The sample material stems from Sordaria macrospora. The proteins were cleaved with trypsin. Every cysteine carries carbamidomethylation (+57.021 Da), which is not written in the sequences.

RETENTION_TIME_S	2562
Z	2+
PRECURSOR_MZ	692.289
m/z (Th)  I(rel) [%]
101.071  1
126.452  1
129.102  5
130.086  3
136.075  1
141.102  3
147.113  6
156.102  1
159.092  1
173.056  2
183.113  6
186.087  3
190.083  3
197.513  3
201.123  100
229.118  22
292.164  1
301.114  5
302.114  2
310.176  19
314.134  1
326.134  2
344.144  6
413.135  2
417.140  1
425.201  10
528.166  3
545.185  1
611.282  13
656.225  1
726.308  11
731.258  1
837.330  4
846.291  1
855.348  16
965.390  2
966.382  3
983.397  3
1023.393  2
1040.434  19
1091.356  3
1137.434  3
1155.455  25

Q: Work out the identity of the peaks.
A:
ion	m/z
y(1)+ +K	147.113
y(2)+ +Y	310.176
y(3)+ +D	425.201
y(4)+ +W	611.282
y(5)+ +D	726.308
y(6)+ +E	855.348
y(8)+ +GQ	1040.434
y(9)+ +D	1155.455
b(2)+ +DL	229.118
b(3)+ +D	344.144
y(1)-H2O+	129.102
y(1)-NH3+	130.086
y(2)-H2O+	292.164
y(6)-H2O+	837.330
y(7)-H2O+	965.390
y(7)-NH3+	966.382
y(8)-NH3+	1023.393
y(9)-H2O+	1137.434
b(3)-H2O+	326.134
a(2)+	201.123
int(DG)	173.056
int(GQ)	186.087
int(DGQ)	301.114
int(DW)	302.114
int(DWD)	417.140
imm(Q)	101.071
imm(Y)	136.075
imm(W)	159.092

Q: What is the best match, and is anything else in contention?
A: DLDGQEDWDYK
How sure: 99%

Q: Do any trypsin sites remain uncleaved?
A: The peptide contains none.

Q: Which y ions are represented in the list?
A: y1, y2, y3, y4, y5, y6, y8 and y9.

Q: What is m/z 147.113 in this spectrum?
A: Identity of m/z 147.113: y(1)+ - the last residue (K), charge 1+.